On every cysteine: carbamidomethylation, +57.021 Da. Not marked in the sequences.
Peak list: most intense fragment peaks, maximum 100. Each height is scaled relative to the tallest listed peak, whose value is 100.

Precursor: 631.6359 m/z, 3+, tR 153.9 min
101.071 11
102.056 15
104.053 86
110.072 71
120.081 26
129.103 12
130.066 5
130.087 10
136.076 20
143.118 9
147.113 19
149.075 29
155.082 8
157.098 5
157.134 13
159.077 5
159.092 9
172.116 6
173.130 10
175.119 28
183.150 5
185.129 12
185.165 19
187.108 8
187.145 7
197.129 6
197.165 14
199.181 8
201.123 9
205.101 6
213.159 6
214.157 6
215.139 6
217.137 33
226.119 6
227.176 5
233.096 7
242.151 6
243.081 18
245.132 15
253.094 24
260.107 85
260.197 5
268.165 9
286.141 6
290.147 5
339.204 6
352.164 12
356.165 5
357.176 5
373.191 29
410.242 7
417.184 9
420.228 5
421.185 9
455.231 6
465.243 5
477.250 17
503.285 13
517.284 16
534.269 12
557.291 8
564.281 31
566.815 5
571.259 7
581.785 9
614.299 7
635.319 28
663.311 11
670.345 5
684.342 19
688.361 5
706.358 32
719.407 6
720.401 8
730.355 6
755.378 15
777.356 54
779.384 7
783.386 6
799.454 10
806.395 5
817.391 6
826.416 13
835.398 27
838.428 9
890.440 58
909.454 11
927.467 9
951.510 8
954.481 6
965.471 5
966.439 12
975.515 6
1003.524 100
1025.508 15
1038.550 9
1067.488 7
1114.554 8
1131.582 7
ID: MLGDPGLAATMEAASGCIK
ID confidence: 0.99
Runners-up: none found
Mods: only the fixed ones | Theoretical neutral mass: 1891.8842 Da | Species: Gallus gallus | Observed mass: 1891.886 Da | Residues the ladder does not order: M1-L2, G3-D4, P5-G6
Fragment annotation: {"147.113": "y1 +K", "260.197": "y2 +I", "420.228": "y3 +C", "477.250": "y4 +G", "564.281": "y5 +S", "635.319": "y6 +A", "706.358": "y7 +A", "835.398": "y8 +E", "966.439": "y9 +M", "1067.488": "y10 +T", "245.132": "b2 +ML", "417.184": "b4 +GD", "571.259": "b6 +PG", "684.342": "b7 +L", "755.378": "b8 +A", "826.416": "b9 +A", "927.467": "b10 +T", "129.103": "y1-18", "130.087": "y1-17", "817.391": "y8-18", "730.355": "y15-17(2+)", "909.454": "b10-18", "217.137": "a2", "242.151": "internal GLA", "268.165": "internal PGL", "286.141": "internal LGD", "339.204": "internal PGLA", "410.242": "internal PGLAA", "102.056": "Imm-E", "104.053": "Imm-M"}
Likely also present: MQLLNELMDR (2+, m/z 631.81): y1 175.119, b2 260.107, y2 290.147, b3 373.191, y3 421.185, y4 534.269, y5 663.311, y6 777.356, y7 890.440, y8 1003.524, y9 1131.582

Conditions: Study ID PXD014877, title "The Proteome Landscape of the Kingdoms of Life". The sample: organism: Gallus gallus; fraction: high-pH fraction 7. Proteolysis was carried out with trypsin. Instrument: Q Exactive; fragmentation: HCD.